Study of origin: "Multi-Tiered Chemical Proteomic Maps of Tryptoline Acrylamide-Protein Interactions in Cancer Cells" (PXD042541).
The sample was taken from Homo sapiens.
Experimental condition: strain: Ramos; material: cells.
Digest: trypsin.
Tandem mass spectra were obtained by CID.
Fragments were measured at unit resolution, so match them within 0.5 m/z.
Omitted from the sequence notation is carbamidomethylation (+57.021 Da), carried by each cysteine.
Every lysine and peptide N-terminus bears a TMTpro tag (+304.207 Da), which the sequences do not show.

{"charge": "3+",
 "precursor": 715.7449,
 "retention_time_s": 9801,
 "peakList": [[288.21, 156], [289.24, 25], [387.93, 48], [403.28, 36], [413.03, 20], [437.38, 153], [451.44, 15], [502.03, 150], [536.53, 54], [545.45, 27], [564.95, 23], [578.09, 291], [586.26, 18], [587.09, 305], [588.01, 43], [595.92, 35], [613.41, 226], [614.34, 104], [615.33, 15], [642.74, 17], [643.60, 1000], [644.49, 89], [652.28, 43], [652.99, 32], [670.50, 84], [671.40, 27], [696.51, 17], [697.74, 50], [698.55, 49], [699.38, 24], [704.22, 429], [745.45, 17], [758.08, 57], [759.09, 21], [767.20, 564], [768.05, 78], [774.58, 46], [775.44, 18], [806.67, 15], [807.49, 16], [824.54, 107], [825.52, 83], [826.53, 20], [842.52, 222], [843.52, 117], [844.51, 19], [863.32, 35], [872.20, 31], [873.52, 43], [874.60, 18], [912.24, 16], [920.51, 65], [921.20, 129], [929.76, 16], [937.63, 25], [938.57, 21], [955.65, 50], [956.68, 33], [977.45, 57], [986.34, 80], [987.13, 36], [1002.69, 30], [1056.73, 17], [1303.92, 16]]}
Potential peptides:
- GLVEAVESTLQTPLDIR (secure, 99%)
Modifications: only the fixed ones | Formula: C88[13C]7H162N22[15N]2O31 | Error: +5.4 ppm | Explained intensity: 66% | Cleavages seen: 10 of 16 | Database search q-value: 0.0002 | Source protein: Tripartite motif-containing protein 14 (TRIM14, Q14142) | Residues: 214-230
Annotation: y2 at 288.21, y3 at 403.28, b6 2+ at 437.38, b7 2+ at 502.03, b8-H2O 2+ at 536.53, b8 2+ at 545.45, b9-H2O 2+ at 587.09, b9 2+ at 595.92, y5 at 613.41, y5 isotope at 614.34, b10-H2O 2+ at 643.60, b12-H2O 2+ at 758.08, b12 2+ at 767.20, b5 at 774.58, b5 isotope at 775.44, y7-H2O at 824.54, y7 at 842.52, y7 isotope at 843.52, b14 2+ at 872.20, b6 at 873.52, b6 isotope at 874.60, b15-H2O 2+ at 920.51, y8-H2O at 937.63, y8 at 955.65, y8 isotope at 956.68, b16 2+ at 986.34, b7 at 1002.69, y9 at 1056.73